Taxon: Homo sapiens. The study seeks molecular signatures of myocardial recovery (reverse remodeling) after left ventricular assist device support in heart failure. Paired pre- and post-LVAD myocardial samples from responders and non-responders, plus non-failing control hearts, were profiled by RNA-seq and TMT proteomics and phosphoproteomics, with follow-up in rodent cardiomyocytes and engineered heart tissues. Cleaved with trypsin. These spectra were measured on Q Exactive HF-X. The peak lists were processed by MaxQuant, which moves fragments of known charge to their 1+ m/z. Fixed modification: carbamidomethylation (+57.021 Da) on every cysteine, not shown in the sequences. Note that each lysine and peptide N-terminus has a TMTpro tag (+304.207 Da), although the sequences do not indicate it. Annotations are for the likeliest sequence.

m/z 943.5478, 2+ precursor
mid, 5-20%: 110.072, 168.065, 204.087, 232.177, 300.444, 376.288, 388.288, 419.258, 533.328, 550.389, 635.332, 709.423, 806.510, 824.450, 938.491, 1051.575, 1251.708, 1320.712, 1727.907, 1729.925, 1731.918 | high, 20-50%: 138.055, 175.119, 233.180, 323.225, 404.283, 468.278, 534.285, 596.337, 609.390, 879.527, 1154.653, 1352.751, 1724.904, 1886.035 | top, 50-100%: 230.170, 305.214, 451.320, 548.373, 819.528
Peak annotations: 451.320 -> y1 +K | 548.373 -> y2 +P | 468.278 -> b1 +Y | 596.337 -> b2 +Q | 709.423 -> b3 +I | 824.450 -> b4 +N(deam) | 938.491 -> b5 +N | 1051.575 -> b6 +I | 1320.712 -> b9-H2O | 305.214 -> whole tag
Call: YQIN(deam)NISTVPK, 0.98
Modifications: deamidation on N4; Molecular formula: C73[13C]14H142N16[15N]4O25; Monoisotopic mass: 1885.0806 Da; Matched intensity: 35%; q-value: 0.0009; Source protein: Tight junction protein 1 (TJP1, Q07157); Protein positions: 1602-1612; Species: Homo sapiens; Measured neutral mass: 1885.081 Da; Order not fixed by the main ion series: S7-V9